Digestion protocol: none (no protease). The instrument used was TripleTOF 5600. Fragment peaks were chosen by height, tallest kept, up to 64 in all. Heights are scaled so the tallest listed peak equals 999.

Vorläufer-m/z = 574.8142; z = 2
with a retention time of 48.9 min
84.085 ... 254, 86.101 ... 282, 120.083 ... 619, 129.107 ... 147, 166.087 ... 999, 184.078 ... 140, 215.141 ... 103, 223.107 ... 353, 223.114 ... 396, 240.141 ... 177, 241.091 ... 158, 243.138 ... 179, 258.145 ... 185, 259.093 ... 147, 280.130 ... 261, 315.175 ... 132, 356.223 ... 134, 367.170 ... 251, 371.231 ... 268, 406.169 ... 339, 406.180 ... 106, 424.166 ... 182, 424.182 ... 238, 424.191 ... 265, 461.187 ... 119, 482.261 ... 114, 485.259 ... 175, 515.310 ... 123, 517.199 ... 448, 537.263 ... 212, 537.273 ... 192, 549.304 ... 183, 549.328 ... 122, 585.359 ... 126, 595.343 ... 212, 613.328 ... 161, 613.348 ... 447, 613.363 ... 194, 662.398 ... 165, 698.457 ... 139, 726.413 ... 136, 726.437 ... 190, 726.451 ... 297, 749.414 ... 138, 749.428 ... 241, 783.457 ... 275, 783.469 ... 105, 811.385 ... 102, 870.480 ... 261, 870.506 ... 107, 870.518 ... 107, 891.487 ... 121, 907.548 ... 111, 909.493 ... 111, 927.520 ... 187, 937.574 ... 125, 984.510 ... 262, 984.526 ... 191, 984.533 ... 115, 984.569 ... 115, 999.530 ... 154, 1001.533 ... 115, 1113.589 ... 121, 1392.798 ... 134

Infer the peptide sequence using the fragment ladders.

A precursor at m/z 574.8142 with charge 2+ means a neutral mass of 1147.614 Da.

From a start of one proton (1.007), the b ions read from the N-terminal end:
b2 258.145: +257.138 = a gap that fits E + K, or R + T (order open)
b3 371.231: +113.086 = L/I
b5 613.363: +242.132 = a gap that fits E + L/I, or K + N (order open)
b6 726.437: +113.074 = L/I
b7 783.457: +57.020 = G
b8 870.506: +87.049 = S
b9 927.520: +57.014 = G
b10 984.533: +57.013 = G
Going from the last b ion to the whole peptide (MH+ minus water): 146.08 = F with the terminal -0.98

The steps fix [gap 257.138]L[gap 242.132]LGSGGF-(amid), where a mass stands for residues that they leave open. L is written for L/I.

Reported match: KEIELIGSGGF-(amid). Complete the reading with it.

KE accounts for the 257.138 gap (calc. 257.138).
EL accounts for the 242.132 gap (calc. 242.127).
The whole peptide comes to 1147.624 Da, against 1147.614 measured.

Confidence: high, 90%
Ion assignments: {"imm(F)": 120.083, "b7": 783.457, "b3": 371.231, "b5-H2O": 595.343, "b5": 613.363, "b6": 726.437, "b9": 927.520, "b2": 258.145, "internal EIEL": 485.259, "a5": 585.359, "y9": 891.487, "b10": 984.533, "b4-H2O": 482.261, "b9-H2O": 909.493, "b8": 870.506}